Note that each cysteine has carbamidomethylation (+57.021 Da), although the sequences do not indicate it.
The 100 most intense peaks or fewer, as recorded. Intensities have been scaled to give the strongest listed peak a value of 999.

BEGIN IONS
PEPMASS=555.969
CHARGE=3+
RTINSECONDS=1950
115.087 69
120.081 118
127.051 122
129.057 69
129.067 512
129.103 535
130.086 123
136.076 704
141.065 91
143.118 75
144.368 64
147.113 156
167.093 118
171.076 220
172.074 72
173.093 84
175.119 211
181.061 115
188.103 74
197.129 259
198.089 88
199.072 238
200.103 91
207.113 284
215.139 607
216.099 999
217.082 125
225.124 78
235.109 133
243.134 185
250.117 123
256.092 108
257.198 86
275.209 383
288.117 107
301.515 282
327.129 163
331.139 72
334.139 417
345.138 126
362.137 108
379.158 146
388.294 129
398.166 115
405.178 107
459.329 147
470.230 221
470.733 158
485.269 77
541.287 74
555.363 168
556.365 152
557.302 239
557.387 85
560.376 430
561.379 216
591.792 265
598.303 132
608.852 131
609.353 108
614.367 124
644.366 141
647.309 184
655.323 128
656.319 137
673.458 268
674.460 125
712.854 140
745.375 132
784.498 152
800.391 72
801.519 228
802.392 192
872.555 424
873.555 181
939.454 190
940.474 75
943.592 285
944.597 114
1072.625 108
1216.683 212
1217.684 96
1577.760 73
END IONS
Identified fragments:
m/z 216.10: b2
m/z 136.08: imm(Y)
m/z 215.14: internal IT
m/z 129.10: y1-H2O
m/z 129.07: internal AG
m/z 560.38: y5
m/z 872.56: y8
m/z 275.21: y2
m/z 943.59: y9
m/z 207.11: internal YA-CO
m/z 673.46: y6
m/z 197.13: internal IT-H2O
m/z 199.07: b2-NH3
m/z 801.52: y7
m/z 561.38: y5+i
m/z 1216.68: y12
m/z 873.56: y8+i
m/z 147.11: y1
m/z 784.50: y7-NH3
m/z 459.33: y4
m/z 379.16: b3
m/z 644.37: y13^2
m/z 235.11: internal YA
m/z 608.85: y12^2
m/z 388.29: y3
m/z 345.14: internal AGSE
m/z 674.46: y6+i
m/z 217.08: internal SE
m/z 130.09: y1-NH3
m/z 944.60: y9+i
m/z 1072.63: y10
m/z 362.14: b3-NH3
m/z 609.35: y12^2+i
m/z 288.12: internal SEA
m/z 1217.68: y12+i
m/z 200.10: internal AQ
m/z 198.09: b2-H2O
m/z 257.20: y2-H2O
m/z 173.09: internal TA
m/z 188.10: a2
Putative peptide: TNYAGSEAAQITAIKK
P(correct): 0.99
PTMs: none; Formula: C72H120N20O25; Calculated monoisotopic mass: 1664.8733 Da; Bonds covered: 13 of 15; Organism: Streptomyces peucetius; Order not shown by the fragments: T1-N2, G5-S6

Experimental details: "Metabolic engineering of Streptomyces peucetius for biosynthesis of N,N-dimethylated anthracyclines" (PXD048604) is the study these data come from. Sample organism: Streptomyces peucetius subsp. caesius. The digesting enzyme was trypsin. MS2 spectra: HCD, acquired on Q Exactive HF.